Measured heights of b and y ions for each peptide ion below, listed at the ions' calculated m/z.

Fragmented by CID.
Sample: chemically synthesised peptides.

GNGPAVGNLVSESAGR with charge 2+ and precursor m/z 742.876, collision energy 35
989.501;100 "y10"
628.833;33 "y13(2+)"
657.344;32 "y14(2+)"
606.284;30 "y6"
705.353;17 "y7"
1088.569;12 "y11"
932.480;10 "y9"
390.210;8 "y4"
818.437;8 "y8"
496.251;6 "b6"
519.252;5 "y5"
879.468;4 "b10"
1095.543;2 "b12"
303.178;2 "y3"
232.140;2 "y2"
780.400;1 "b9"
1256.659;1 "y13"
1159.607;1 "y12"
1253.612;1 "b14"
1182.575;1 "b13"
966.500;1 "b11"
714.365;1 "y15(2+)"
667.316;1 "b8"
553.273;1 "b7"
1313.681;1 "y14"
397.183;1 "b5"
1310.634;1 "b15"
544.788;1 "y11(2+)"
326.146;1 "b4"
580.307;1 "y12(2+)"
229.093;1 "b3"

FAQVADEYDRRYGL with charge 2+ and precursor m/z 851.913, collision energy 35
664.389;100 "y5"
536.265;54 "y8(2+)"
1071.522;17 "y8"
1039.437;17 "b9"
676.323;13 "b11(2+)"
924.410;12 "b8"
508.288;12 "y4"
632.304;9 "b6"
347.171;9 "b3"
786.365;8 "b13(2+)"
761.346;7 "b7"
471.743;7 "y7(2+)"
742.860;6 "y12(2+)"
678.831;6 "y11(2+)"
1195.538;5 "b10"
517.277;5 "b5"
942.479;5 "y7"
446.240;5 "b4"
757.855;4 "b12(2+)"
593.778;4 "y9(2+)"
629.297;4 "y10(2+)"
778.379;4 "y13(2+)"
1186.549;1 "y9"
779.416;1 "y6"
1257.586;1 "y10"
352.187;1 "y3"
1356.654;1 "y11"
598.273;1 "b10(2+)"
1351.639;1 "b11"
1555.750;1 "y13"

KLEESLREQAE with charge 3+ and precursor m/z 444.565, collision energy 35
592.817;100 "b10(2+)"
557.299;51 "b9(2+)"
148.060;22 "y1"
219.098;9 "y2"
428.748;8 "b7(2+)"
602.296;5 "y10(2+)"
493.269;4 "b8(2+)"
587.304;4 "b5"
632.300;3 "y5"
500.271;2 "b4"
416.712;2 "y7(2+)"
350.697;2 "b6(2+)"
371.229;2 "b3"
476.199;2 "y4"
294.155;2 "b5(2+)"
373.196;1 "y6(2+)"
545.754;1 "y9(2+)"
242.186;1 "b2"
347.156;1 "y3"
481.233;1 "y8(2+)"
316.654;1 "y5(2+)"
700.388;1 "b6"
250.639;1 "b4(2+)"
745.384;1 "y6"
985.531;1 "b8"
186.118;1 "b3(2+)"
832.416;1 "y7"
856.489;1 "b7"
961.458;1 "y8"

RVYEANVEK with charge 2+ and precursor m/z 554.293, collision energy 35
548.283;100 "b4"
961.474;61 "b8"
832.431;52 "b7"
733.363;41 "b6"
476.243;36 "y8(2+)"
489.267;28 "y4"
481.241;15 "b8(2+)"
276.155;13 "y2"
619.320;11 "b5"
375.224;10 "y3"
951.478;6 "y8"
560.304;6 "y5"
367.185;5 "b6(2+)"
416.719;5 "b7(2+)"
419.240;4 "b3"
245.137;4 "y4(2+)"
345.177;3 "y6(2+)"
852.410;3 "y7"
256.177;2 "b2"
310.164;1 "b5(2+)"

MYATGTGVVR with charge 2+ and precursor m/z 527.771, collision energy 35
760.431;100 "y8"
689.394;43 "y7"
295.111;36 "b2"
588.346;33 "y6"
366.148;27 "b3"
467.196;14 "b4"
923.495;12 "y9"
430.277;11 "y4"
462.251;5 "y9(2+)"
274.187;5 "y2"
625.265;4 "b6"
373.256;2 "y3"
880.423;2 "b9"
781.355;2 "b8"
175.119;2 "y1"
380.719;2 "y8(2+)"
294.677;1 "y6(2+)"
682.286;1 "b7"
531.325;1 "y5"
266.166;1 "y5(2+)"
345.201;1 "y7(2+)"
524.217;1 "b5"

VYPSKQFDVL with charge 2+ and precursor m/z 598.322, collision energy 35
467.256;100 "y8(2+)"
933.504;31 "y8"
532.774;14 "b9(2+)"
263.139;9 "b2"
548.787;2 "y9(2+)"
965.473;2 "b8"
483.240;1 "b8(2+)"
850.446;1 "b7"
575.319;1 "b5"
1064.541;1 "b9"
231.170;1 "y2"
703.377;1 "b6"
749.419;1 "y6"
836.451;1 "y7"
621.324;1 "y5"
493.266;1 "y4"
360.192;1 "b3"
346.197;1 "y3"
447.224;1 "b4"
352.192;1 "b6(2+)"
425.727;1 "b7(2+)"
1096.567;1 "y9"
375.213;1 "y6(2+)"

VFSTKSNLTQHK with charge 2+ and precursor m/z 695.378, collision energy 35
827.437;100 "y7"
622.325;83 "b11(2+)"
572.309;78 "y10(2+)"
650.351;75 "b6"
645.844;55 "y11(2+)"
563.319;48 "b5"
1143.612;37 "y10"
1106.584;33 "b10"
513.278;31 "y4"
740.405;27 "y6"
955.532;26 "y8"
877.478;26 "b8"
284.172;24 "y2"
626.362;22 "y5"
978.525;20 "b9"
1243.643;19 "b11"
247.144;12 "b2"
334.176;10 "b3"
1056.580;10 "y9"
489.766;10 "b9(2+)"
528.793;8 "y9(2+)"
435.224;8 "b4"
412.230;8 "y3"
553.796;8 "b10(2+)"
478.270;7 "y8(2+)"
764.394;6 "b7"
439.243;5 "b8(2+)"
370.706;4 "y6(2+)"
414.222;1 "y7(2+)"

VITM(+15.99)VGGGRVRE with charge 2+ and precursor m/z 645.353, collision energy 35
571.827;100 "b11(2+)"
595.819;25 "y11(2+)"
403.230;21 "y3"
415.236;21 "y8(2+)"
730.395;18 "y7"
461.243;16 "b4"
887.477;15 "b9"
314.207;13 "b3"
986.545;12 "b10"
213.160;12 "b2"
560.311;12 "b5"
617.333;11 "b6"
731.376;9 "b8"
304.162;9 "y2"
488.753;8 "y9(2+)"
829.464;8 "y8"
365.701;8 "y7(2+)"
616.353;7 "y5"
559.331;7 "y4"
673.374;4 "y6"
337.191;4 "y6(2+)"
674.354;3 "b7"
1077.547;3 "y10"
1142.646;2 "b11"
976.499;1 "y9"

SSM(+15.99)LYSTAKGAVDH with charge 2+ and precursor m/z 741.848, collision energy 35
885.442;100 "y9"
1327.620;66 "b13"
1048.506;65 "y10"
697.363;38 "y7"
498.231;38 "y5"
1212.593;36 "b12"
654.816;35 "y12(2+)"
626.326;34 "y6"
798.410;29 "y8"
698.332;22 "y13(2+)"
1113.525;21 "b11"
1161.590;19 "y11"
271.104;19 "y2"
435.191;16 "b4"
598.254;16 "b5"
322.107;13 "b3"
581.299;11 "y11(2+)"
370.172;11 "y3"
857.371;10 "b8"
685.286;10 "b6"
524.757;5 "y10(2+)"
985.466;4 "b9"
664.314;4 "b13(2+)"
441.209;4 "y4"
1042.487;4 "b10"
786.334;3 "b7"
557.266;2 "b11(2+)"
443.225;2 "y9(2+)"
493.237;2 "b9(2+)"
1308.625;1 "y12"
349.185;1 "y7(2+)"

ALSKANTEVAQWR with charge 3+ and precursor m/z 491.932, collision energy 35
645.333;100 "y11(2+)"
457.751;80 "b9(2+)"
560.294;76 "y4"
659.362;69 "y5"
408.217;66 "b8(2+)"
330.185;41 "y5(2+)"
471.293;36 "b5"
400.255;34 "b4"
815.426;34 "b8"
361.198;23 "y2"
557.299;17 "b11(2+)"
185.128;17 "b2"
280.651;17 "y4(2+)"
175.119;8 "y1"
394.706;8 "y6(2+)"
914.494;8 "b9"
650.338;7 "b12(2+)"
686.383;6 "b7"
236.150;4 "b5(2+)"
585.336;4 "b6"
489.257;4 "y3"
343.695;3 "b7(2+)"
445.230;3 "y7(2+)"
245.132;3 "y3(2+)"
293.171;2 "b6(2+)"
601.817;2 "y10(2+)"
701.875;2 "y12(2+)"
502.251;2 "y8(2+)"
272.160;1 "b3"
788.405;1 "y6"
985.531;1 "b10"
537.770;1 "y9(2+)"
1113.590;1 "b11"
181.103;1 "y2(2+)"

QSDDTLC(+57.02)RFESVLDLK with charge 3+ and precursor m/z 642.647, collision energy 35
633.829;100 "y10(2+)"
260.197;73 "y2"
833.872;68 "b14(2+)"
674.408;67 "y6"
740.895;63 "y12(2+)"
855.922;54 "y14(2+)"
553.814;53 "y9(2+)"
690.371;52 "y11(2+)"
803.451;26 "y7"
798.409;25 "y13(2+)"
488.308;21 "y4"
488.711;21 "b8(2+)"
899.438;17 "y15(2+)"
587.376;16 "y5"
562.245;13 "b9(2+)"
950.519;9 "y8"
375.224;9 "y3"
660.284;6 "b6"
1106.620;5 "y9"
475.763;5 "y8(2+)"
890.415;5 "b15(2+)"
776.359;4 "b13(2+)"
547.199;4 "b5"
337.708;3 "y6(2+)"
719.817;2 "b12(2+)"
446.152;2 "b4"
402.229;2 "y7(2+)"
216.098;2 "b2"
670.283;2 "b11(2+)"
820.314;2 "b7"
1252.526;1 "b10"
294.192;1 "y5(2+)"
976.415;1 "b8"
1123.484;1 "b9"
331.125;1 "b3"

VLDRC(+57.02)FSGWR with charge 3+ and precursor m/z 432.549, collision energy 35
542.243;100 "y8(2+)"
598.785;29 "y9(2+)"
505.252;10 "y4"
418.220;9 "y3"
213.160;8 "b2"
396.197;5 "b6(2+)"
484.730;4 "y7(2+)"
439.713;1 "b7(2+)"
361.198;1 "y2"
253.130;1 "y4(2+)"
652.320;1 "y5"
791.387;1 "b6"
644.318;1 "b5"
326.664;1 "y5(2+)"
322.663;1 "b5(2+)"
328.187;1 "b3"
468.224;1 "b8(2+)"
175.119;1 "y1"
406.679;1 "y6(2+)"
242.648;1 "b4(2+)"
812.351;1 "y6"
209.614;1 "y3(2+)"
878.419;1 "b7"
935.440;1 "b8"
181.103;1 "y2(2+)"
484.288;1 "b4"